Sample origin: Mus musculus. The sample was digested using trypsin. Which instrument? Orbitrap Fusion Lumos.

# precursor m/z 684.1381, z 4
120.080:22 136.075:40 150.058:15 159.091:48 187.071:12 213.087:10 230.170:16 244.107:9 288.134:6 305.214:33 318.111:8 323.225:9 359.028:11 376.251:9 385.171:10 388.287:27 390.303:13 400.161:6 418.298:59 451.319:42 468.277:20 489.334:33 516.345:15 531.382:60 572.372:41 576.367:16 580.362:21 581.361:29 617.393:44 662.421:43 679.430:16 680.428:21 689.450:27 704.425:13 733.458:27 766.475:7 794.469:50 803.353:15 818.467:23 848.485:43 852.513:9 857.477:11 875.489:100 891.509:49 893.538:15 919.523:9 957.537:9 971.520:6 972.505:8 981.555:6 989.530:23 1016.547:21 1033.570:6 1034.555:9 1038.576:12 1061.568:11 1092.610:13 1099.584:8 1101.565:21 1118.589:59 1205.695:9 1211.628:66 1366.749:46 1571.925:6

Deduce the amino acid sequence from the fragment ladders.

With a charge of 4+, the precursor at m/z 684.1381 amounts to 2732.523 Da as a neutral molecule.

The y ladder begins at 19.018 (water plus a proton) and is read from the C-terminus:
y1 451.319: +432.301 = K(+304.21)
y2 580.362: +129.043 = E
y3 679.430: +99.068 = V
y5 891.509: +212.079 = a gap (could be D + P, in either order)
y6 1038.576: +147.067 = F
y8 1571.925: +533.349 = a gap (could be K(+304.21) + T, in either order)
Spacing between the final y ion and MH+: 1161.61 = an unassigned stretch

b series | from N-terminus | start H+ (1.007):
b1 418.298: +417.291 = L/I with the terminal +304.21
b2 531.382: +113.084 = L/I
b3 662.421: +131.039 = M
b4 733.458: +71.037 = A
b5 848.485: +115.027 = D
b6 919.523: +71.038 = A
b7 1034.555: +115.032 = D

From b 1034.555, y 1571.925 and the neutral mass: 128.06 = a gap (could be Q, or A + G, in either order)

Sequence with mass gaps: (+304.21)-LLMADAD(128.06 Da)(533.349 Da)F(212.079 Da)VEK(+304.21). L is written for L/I.

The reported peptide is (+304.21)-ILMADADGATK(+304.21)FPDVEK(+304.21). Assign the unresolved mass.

- GA: calculated 128.059, observed 128.06
- TK(+304.21): calculated 533.350, observed 533.349
- PD: calculated 212.080, observed 212.079
Total: 2732.524 Da calculated, 2732.523 Da from the precursor.

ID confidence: 0.99
Fragment annotation: 120.080 -> Imm-F | 305.214 -> intact tag | 318.111 -> internal-MAD | 390.303 -> a(1) | 418.298 -> b(1) | 451.319 -> y(1) | 531.382 -> b(2) | 580.362 -> y(2) | 662.421 -> b(3) | 679.430 -> y(3) | 733.458 -> b(4) | 848.485 -> b(5) | 891.509 -> y(5) | 919.523 -> b(6) | 1016.547 -> b(7)-18 | 1034.555 -> b(7) | 1038.576 -> y(6) | 1571.925 -> y(8)